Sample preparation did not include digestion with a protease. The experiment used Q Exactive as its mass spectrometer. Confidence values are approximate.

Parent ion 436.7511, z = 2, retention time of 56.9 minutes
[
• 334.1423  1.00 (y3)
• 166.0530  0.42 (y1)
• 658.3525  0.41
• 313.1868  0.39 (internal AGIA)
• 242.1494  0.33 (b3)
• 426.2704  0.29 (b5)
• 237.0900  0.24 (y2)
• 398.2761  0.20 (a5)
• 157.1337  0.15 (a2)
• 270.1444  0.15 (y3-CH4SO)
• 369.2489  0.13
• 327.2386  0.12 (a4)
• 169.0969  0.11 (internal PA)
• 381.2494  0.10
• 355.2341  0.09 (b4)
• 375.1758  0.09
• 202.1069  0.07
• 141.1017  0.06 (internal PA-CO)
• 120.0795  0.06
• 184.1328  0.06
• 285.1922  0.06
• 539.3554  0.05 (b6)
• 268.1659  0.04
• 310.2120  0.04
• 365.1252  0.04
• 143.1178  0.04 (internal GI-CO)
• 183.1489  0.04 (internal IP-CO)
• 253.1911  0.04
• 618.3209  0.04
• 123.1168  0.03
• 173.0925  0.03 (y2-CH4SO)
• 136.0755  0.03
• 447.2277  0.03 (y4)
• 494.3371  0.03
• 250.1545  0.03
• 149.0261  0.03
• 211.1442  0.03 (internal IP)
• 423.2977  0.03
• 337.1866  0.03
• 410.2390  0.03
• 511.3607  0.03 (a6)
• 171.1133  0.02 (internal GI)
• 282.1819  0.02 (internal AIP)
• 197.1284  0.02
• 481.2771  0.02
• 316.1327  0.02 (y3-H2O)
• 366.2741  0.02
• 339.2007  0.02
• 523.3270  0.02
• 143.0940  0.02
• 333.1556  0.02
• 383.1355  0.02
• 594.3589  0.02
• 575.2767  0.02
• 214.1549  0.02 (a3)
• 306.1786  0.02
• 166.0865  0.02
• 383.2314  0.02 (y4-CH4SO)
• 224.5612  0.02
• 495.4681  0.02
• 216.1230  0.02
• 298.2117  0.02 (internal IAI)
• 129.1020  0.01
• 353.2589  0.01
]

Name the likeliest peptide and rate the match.
IAGIAIPAM(ox)
Chance of being right: 0.99

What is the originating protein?
E3 ubiquitin-protein ligase RNF19B (RNF19B, Q6ZMZ0), residues 364 to 372; it is shared, with other genes numbering 1.